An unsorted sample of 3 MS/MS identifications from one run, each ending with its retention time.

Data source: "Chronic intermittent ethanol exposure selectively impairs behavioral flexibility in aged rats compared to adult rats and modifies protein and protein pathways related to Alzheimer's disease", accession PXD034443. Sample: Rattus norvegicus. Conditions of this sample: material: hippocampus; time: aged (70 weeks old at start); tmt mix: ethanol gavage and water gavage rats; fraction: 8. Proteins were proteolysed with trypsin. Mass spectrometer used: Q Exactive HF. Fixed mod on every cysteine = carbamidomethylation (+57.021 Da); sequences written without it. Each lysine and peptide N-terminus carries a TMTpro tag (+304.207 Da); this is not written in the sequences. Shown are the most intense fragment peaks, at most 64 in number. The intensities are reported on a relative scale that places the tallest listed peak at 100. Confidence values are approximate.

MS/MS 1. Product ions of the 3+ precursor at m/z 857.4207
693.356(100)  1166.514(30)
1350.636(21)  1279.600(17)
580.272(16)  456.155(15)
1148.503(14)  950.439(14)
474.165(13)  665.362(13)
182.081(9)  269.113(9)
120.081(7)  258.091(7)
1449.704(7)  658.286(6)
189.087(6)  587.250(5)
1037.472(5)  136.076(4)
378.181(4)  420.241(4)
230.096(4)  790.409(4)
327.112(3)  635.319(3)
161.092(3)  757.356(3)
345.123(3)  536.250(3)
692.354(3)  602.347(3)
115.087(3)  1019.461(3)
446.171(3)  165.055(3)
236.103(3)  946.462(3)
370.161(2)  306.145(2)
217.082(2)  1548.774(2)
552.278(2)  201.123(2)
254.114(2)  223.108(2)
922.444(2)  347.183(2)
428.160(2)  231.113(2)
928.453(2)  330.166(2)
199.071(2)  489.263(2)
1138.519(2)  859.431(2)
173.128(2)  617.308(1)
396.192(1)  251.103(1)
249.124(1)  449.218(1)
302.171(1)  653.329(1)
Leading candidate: DCIPCSELAVVSAFFTVTSY 99%
Peak identities: imm. F = 120.08, imm. Y = 136.08, int TS-CO = 161.09, int TV-CO = 173.13, y1 = 182.08, int TS = 189.09, int SE-H2O = 199.07, int TV = 201.12, int SE = 217.08, int PC-CO = 230.10, int FT-H2O = 231.11, int FT = 249.12, y2-H2O = 251.10, int PC = 258.09, y2 = 269.11, int TVT = 302.17, int SAF = 306.15, int PCS-H2O = 327.11, int SEL = 330.17, int PCS = 345.12, y3 = 370.16, int FFT-H2O = 378.18, int FFT = 396.19, b1 = 420.24, int PCSE = 474.17, a2 = 552.28, b2 = 580.27, int PCSEL = 587.25, int PCSELA = 658.29, a3 = 665.36, b3 = 693.36, b4 = 790.41, a5 = 922.44, b5 = 950.44, b6-H2O = 1019.46, b6 = 1037.47, a7 = 1138.52, b7-H2O = 1148.50, b7 = 1166.51, b8 = 1279.60, b9 = 1350.64, b10 = 1449.70, b11 = 1548.77
Eluted at 108.1 min

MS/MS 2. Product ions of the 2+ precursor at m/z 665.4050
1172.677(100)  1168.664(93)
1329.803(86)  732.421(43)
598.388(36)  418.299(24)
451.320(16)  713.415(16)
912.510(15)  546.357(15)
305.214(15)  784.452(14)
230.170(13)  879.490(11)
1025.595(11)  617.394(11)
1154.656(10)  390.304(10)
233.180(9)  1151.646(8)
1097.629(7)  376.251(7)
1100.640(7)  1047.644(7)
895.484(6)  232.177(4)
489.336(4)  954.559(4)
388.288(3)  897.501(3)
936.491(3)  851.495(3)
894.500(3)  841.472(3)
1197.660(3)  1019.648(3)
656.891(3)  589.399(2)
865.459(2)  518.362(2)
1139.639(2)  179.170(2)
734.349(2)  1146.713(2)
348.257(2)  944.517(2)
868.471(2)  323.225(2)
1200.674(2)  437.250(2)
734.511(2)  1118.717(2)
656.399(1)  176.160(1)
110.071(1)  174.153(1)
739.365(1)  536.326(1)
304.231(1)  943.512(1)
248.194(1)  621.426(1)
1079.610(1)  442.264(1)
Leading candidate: AIGGEFK 90%
Peak identities: whole tag = 305.21, a1 = 348.26, b1 = 376.25, y1 = 451.32, b2 = 489.34, a3 = 518.36, b3 = 546.36, y2 = 598.39, parent-H2O^2 = 656.40, parent-NH3^2 = 656.89, b5 = 732.42, y4 = 784.45, y5 = 841.47, a6 = 851.50, b6 = 879.49, y6 = 954.56, parent = 1329.80
Eluted at 57.2 min

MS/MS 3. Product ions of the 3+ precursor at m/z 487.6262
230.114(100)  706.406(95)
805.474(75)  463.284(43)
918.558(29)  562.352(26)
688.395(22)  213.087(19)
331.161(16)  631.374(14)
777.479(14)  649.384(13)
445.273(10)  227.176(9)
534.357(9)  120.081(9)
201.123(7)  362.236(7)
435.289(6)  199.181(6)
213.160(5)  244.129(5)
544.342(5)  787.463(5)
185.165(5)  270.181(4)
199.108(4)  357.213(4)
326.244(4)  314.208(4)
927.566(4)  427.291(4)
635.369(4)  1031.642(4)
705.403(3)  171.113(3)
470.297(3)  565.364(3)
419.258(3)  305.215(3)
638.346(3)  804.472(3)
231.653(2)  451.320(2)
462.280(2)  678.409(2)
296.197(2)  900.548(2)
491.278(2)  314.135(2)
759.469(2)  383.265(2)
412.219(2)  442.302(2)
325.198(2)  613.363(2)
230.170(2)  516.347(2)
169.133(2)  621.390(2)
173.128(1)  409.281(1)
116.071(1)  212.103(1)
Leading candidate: GTVSGVLLVTPN 99%
Peak identities: int TP-CO = 171.11, int TV-CO = 173.13, int VL-CO = 185.17, int TP = 199.11, int LL-CO = 199.18, int TV = 201.12, y2-H2O = 212.10, y2-NH3 = 213.09, int VL = 213.16, int LL = 227.18, y2 = 230.11, int VSG = 244.13, int GVL = 270.18, int LVT-H2O = 296.20, whole tag = 305.22, y3-NH3 = 314.14, int LVT = 314.21, int VLL = 326.24, y3 = 331.16, int SGVL = 357.21, b1 = 362.24, int GVLL = 383.27, y4-H2O = 412.22, int LLVT = 427.29, a2 = 435.29, b2-H2O = 445.27, b2 = 463.28, a3 = 534.36, b3-H2O = 544.34, b3 = 562.35, a4 = 621.39, b4-H2O = 631.37, b4 = 649.38, a5 = 678.41, b5-H2O = 688.40, b5 = 706.41, a6 = 777.48, b6-H2O = 787.46, b6 = 805.47, b7-H2O = 900.55, b7 = 918.56, b8 = 1031.64
Eluted at 86.8 min